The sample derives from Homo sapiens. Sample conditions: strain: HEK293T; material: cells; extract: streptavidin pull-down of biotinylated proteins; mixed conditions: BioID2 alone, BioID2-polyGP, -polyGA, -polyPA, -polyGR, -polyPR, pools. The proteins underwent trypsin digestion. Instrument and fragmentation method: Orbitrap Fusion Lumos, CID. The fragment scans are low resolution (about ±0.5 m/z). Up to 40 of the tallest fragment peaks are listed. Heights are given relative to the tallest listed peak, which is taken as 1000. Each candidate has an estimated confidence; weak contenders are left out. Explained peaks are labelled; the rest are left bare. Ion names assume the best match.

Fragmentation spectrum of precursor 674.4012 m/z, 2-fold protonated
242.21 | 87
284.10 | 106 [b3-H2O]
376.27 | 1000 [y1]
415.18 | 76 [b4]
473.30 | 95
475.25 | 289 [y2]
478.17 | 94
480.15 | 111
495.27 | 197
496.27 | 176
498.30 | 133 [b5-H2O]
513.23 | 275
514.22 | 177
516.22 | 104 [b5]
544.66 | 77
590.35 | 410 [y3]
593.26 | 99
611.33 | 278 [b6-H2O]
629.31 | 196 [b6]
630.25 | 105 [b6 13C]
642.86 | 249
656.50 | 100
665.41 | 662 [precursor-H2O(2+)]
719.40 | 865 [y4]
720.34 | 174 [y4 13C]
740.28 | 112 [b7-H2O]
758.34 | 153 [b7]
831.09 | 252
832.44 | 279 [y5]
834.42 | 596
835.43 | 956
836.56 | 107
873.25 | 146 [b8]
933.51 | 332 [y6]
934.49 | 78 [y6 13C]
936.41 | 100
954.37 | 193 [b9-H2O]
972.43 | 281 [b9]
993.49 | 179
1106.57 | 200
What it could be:
#1 TSLLTLEDVK[TMT6plex] | 99%
Theoretical neutral mass: 1346.7860 Da | Mass error: +1.4 ppm | Explained intensity: 59% | Backbone bonds with an ion: 6 of 9 | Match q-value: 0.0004 | Protein: ATP-dependent RNA helicase DHX29 (DHX29, Q7Z478) | Protein positions: 1169-1178 | Species: Homo sapiens | Measured neutral mass: 1346.788 Da | Residues whose order the peaks leave open: T1-L4